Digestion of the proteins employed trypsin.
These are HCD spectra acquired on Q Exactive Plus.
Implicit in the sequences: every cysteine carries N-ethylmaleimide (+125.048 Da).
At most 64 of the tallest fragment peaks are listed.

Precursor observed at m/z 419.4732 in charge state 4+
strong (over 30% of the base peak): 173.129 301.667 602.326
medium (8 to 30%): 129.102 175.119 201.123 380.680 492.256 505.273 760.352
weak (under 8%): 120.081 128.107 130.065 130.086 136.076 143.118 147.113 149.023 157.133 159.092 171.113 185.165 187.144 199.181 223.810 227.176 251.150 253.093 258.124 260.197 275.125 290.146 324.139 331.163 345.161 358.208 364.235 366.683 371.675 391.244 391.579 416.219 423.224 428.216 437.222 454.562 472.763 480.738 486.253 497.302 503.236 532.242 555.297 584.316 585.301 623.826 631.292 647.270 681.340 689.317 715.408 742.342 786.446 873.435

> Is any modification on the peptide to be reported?
No, none to report.

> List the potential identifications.
SLLDHHWAIPSKDR (99%)

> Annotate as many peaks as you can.
immonium W (159.092), a2 (173.129), y1 (175.119), int(LL-CO) (199.181), b2 (201.123), int(LL) (227.176), int(DH) (253.093), int(WA) (258.124), int(HH) (275.125), y2 (290.146), y5 2+ (301.667), int(SKD) (331.163), y6 2+ (358.208), y10 3+ (416.219), int(PSKD) (428.216), y11 3+ (454.562), b8 2+ (480.738), y12 3+ (492.256), int(LDHH) (503.236), y4 (505.273), int(HHWA) (532.242), y9 2+ (555.297), y5-H2O (584.316), y5-NH3 (585.301), y5 (602.326), y10 2+ (623.826), y11 2+ (681.340), y6 (715.408), y7 (786.446)

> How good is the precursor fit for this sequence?
Compared with the calculated m/z (419.4732), the error amounts to -0.1 ppm.

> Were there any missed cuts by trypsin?
1 found, after K12.

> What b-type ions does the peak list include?
b2 and b8.

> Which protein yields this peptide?
Oxidation resistance protein 1 (mtd, A0A0B4K620), residues 649 to 662; number of other genes with the same peptide: 3.